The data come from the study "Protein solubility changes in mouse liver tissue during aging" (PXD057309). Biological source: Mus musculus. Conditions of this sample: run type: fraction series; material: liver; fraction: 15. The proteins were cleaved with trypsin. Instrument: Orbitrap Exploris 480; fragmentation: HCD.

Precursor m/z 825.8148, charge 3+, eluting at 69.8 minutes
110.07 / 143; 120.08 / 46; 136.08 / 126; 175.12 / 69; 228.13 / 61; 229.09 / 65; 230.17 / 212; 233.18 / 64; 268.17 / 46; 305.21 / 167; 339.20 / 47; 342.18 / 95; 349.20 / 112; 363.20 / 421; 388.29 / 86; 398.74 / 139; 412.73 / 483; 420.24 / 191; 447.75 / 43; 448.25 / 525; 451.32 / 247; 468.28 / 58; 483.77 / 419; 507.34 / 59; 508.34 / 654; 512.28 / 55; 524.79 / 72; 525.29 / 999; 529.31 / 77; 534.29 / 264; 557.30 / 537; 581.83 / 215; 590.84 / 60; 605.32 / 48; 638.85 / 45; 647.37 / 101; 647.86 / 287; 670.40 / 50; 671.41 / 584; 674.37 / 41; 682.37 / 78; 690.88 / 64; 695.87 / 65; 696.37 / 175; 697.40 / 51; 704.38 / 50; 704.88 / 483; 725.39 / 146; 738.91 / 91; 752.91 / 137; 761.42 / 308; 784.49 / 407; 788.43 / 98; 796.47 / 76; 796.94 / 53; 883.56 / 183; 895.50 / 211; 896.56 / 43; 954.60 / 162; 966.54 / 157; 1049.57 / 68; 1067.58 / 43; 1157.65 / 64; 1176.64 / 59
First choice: [TMTpro]-DHPAVAATLNNLAVLYGK[TMTpro] (confidence 99%)
Mods: a TMTpro tag on the N-terminus and a TMTpro tag on K18
Calculated mass: 2474.4142 Da
Mass error: +3.4 ppm
Explained intensity: 84%
Bond coverage: 16 of 17
Order not fixed by the main ion series: P3-A4
Identified fragments: immonium H at 110.07, immonium Y at 136.08, int LN at 228.13, int NN at 229.09, int PAV at 268.17, intact tag at 305.21, int PAVA at 339.20, int LNN at 342.18, b4^2+ at 363.20, b5^2+ at 412.73, b1 at 420.24, b6^2+ at 448.25, y1 at 451.32, b7^2+ at 483.77, y2 at 508.34, b8-H2O^2+ at 525.29, a2 at 529.31, b8^2+ at 534.29, b2 at 557.30, b9-H2O^2+ at 581.83, b9^2+ at 590.84, b10-H2O^2+ at 638.85, b10^2+ at 647.86, y3 at 671.41, b11-H2O^2+ at 695.87, b11-NH3^2+ at 696.37, a4 at 697.40, b11^2+ at 704.88, b4 at 725.39, b12-NH3^2+ at 752.91, b12^2+ at 761.42, y4 at 784.49, b13-NH3^2+ at 788.43, b13^2+ at 796.94, y5 at 883.56, b6 at 895.50, y6 at 954.60, b7 at 966.54, b8-H2O at 1049.57, b8 at 1067.58